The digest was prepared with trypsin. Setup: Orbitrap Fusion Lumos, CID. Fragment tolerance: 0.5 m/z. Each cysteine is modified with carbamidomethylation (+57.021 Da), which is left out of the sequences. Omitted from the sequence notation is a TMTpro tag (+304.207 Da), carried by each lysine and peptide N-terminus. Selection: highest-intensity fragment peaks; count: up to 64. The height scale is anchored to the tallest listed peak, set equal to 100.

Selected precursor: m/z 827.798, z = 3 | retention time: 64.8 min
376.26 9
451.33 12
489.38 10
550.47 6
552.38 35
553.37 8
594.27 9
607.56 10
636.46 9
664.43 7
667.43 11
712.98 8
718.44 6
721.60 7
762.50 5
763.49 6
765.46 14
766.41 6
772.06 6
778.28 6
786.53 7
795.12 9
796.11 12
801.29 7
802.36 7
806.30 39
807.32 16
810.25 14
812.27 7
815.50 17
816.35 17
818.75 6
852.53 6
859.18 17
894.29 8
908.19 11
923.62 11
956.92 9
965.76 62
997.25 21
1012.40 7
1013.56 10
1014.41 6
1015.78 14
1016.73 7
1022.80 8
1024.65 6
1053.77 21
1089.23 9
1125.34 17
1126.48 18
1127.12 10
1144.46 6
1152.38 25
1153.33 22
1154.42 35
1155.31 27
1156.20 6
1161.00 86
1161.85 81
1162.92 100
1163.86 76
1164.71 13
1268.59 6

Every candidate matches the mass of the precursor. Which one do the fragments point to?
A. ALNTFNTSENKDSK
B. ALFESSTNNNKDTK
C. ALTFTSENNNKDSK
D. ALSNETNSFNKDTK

B: ALFESSTNNNKDTK.

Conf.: 0.99
Fragment assignments: [(451.33, "y(1)"), (552.38, "y(2)"), (667.43, "y(3)"), (550.47, "y(4)²⁺"), (607.56, "y(5)²⁺"), (664.43, "y(6)²⁺"), (721.60, "y(7)²⁺"), (772.06, "y(8)²⁺"), (815.50, "y(9)²⁺"), (859.18, "y(10)²⁺"), (923.62, "y(11)²⁺"), (997.25, "y(12)²⁺"), (1053.77, "y(13)²⁺"), (376.26, "b(1)"), (489.38, "b(2)"), (636.46, "b(3)"), (765.46, "b(4)"), (852.53, "b(5)"), (1154.42, "b(8)"), (1268.59, "b(9)"), (908.19, "b(11)²⁺"), (965.76, "b(12)²⁺"), (553.37, "y(2) isotope"), (766.41, "b(4) isotope"), (1155.31, "b(8) isotope")]